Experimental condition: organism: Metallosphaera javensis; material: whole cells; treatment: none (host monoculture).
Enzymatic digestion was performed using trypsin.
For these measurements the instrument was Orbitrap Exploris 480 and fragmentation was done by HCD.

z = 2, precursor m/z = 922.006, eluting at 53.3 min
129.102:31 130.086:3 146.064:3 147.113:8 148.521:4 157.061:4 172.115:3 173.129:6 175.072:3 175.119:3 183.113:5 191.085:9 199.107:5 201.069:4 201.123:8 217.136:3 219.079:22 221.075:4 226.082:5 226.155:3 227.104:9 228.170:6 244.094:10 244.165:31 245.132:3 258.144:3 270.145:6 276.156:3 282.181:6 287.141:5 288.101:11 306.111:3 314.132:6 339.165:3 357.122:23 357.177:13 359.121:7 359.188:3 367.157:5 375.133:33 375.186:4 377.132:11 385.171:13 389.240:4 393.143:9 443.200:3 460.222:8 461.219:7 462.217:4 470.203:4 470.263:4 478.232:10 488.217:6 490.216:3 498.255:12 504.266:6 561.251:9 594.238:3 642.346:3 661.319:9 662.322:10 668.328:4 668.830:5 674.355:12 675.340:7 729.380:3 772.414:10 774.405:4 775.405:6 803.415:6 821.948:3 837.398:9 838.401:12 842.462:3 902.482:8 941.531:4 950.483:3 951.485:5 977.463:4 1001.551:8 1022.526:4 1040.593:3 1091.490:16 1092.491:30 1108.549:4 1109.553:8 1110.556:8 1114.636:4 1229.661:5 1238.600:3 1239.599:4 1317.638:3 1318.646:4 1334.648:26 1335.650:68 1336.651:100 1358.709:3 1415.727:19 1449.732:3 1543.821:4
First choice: VTVKGEDIVVEGIDLEK
Chance of being right: 0.90
Modifications: none
Elemental formula: C81H139N19O29
Calculated monoisotopic mass: 1841.9986 Da
Bonds covered: 13 of 16
Neutral mass: 1841.997 Da
Fragment annotation: 129.10 is y1-18, 1415.73 is y13, 772.41 is y14(2+), 201.12 is b2, 902.48 is y8, 1001.55 is y9, 147.11 is y1, 173.13 is a2, 803.42 is y7, 504.27 is y4, 282.18 is b3-18, 183.11 is b2-18, 1229.66 is y11, 1543.82 is y14, 941.53 is b9, 1114.64 is y10, 389.24 is y3, 821.95 is y15(2+), 729.38 is b7, 130.09 is y1-17, 842.46 is b8, 1358.71 is y12, 276.16 is y2, 1040.59 is b10, 258.14 is y2-18
Likely interfering peptide: MSSSIPESAIYLSDDPK (2+, m/z 920.44): 219.08 is b2, 244.17 is y2, 306.11 is b3, 393.14 is b4, 561.25 is y5, 837.40 is y7, 950.48 is y8, 1108.55 is y10, 1334.65 is y12